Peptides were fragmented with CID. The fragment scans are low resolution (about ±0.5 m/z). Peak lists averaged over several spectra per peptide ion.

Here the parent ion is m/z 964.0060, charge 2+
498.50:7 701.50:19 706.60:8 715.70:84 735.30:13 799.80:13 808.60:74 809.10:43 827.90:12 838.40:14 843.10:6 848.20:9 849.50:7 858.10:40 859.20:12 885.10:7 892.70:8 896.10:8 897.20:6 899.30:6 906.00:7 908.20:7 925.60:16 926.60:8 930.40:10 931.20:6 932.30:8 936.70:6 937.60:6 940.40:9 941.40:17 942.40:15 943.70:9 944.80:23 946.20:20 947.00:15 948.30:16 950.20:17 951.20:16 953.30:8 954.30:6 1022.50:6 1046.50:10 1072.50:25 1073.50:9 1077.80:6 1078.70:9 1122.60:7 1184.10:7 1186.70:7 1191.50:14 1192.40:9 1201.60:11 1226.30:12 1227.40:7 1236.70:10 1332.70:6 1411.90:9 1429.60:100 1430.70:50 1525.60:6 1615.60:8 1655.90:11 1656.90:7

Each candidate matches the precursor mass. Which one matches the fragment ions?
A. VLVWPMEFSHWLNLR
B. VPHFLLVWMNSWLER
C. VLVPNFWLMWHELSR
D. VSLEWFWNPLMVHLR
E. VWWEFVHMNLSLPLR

Answer: A (VLVWPMEFSHWLNLR).

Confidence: 99%
Peak identities: 701.50 y5 | 715.70 y11 2+ | 808.60 y12 2+ | 838.40 y6 | 858.10 y13 2+ | 1072.50 y8 | 1073.50 y8 iso1 | 1201.60 y9 | 1332.70 y10 | 1429.60 y11 | 1430.70 y11 iso1 | 1525.60 b12 | 1615.60 y12